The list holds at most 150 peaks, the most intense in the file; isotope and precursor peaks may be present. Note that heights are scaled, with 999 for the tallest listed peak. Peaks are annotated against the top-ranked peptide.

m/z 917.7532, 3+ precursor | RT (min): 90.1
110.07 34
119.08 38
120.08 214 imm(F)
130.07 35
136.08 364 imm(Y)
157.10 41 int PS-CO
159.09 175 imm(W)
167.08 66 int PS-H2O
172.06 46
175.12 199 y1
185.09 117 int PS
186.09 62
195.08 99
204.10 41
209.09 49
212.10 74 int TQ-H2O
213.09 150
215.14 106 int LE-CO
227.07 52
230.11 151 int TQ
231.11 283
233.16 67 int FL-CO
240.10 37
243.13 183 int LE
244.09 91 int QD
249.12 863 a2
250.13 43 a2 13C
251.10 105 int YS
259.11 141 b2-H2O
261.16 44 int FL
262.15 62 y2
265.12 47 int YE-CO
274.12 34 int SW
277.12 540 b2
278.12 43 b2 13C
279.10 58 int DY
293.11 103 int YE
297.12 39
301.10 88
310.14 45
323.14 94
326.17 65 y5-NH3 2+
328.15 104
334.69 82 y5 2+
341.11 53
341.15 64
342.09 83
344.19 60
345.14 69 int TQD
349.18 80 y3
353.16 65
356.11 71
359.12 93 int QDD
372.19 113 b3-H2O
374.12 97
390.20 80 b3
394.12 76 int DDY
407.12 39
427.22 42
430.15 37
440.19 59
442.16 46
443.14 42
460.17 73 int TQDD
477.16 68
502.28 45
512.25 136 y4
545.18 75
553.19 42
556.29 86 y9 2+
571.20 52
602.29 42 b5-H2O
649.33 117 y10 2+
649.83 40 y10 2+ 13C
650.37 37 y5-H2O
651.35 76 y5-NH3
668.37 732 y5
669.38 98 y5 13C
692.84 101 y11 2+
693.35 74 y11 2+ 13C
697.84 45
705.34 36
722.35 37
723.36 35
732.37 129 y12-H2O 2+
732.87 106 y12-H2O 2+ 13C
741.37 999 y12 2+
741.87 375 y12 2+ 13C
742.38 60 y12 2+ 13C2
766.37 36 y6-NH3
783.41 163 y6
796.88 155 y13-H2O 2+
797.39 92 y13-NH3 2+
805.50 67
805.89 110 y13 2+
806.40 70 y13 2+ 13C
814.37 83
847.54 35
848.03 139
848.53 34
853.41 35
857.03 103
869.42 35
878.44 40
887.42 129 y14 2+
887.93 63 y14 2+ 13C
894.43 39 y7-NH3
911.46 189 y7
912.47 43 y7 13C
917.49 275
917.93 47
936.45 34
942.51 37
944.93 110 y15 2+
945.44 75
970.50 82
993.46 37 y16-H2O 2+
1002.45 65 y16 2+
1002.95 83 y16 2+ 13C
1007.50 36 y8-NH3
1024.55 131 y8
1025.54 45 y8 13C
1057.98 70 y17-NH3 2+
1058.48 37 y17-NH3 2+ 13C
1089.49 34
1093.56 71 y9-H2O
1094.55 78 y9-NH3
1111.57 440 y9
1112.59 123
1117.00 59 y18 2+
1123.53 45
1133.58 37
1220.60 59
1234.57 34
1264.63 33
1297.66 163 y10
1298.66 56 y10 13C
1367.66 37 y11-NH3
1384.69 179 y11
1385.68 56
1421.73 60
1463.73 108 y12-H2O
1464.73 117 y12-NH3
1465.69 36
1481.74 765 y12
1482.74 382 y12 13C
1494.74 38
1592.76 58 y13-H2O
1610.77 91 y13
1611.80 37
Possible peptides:
1. EFLETQDDYEPSWSLQDK(me2)YSSR, probability 90%
Modified residues: dimethylation on K18 | Molecular formula: C122H175N29O44 | Matched intensity: 74% | Taxon: Mus musculus

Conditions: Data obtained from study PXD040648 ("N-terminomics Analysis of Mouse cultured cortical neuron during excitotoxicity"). This one is from Mus musculus. Sample details: strain: C57BL/6; material: primary cortical neurons (embryonic, 7 days in vitro); medium: neurobasal medium with B27; extract: N-terminal peptide enrichment (TAILS); fraction: fraction 1. Digested with trypsin. These are HCD spectra acquired on LTQ Orbitrap.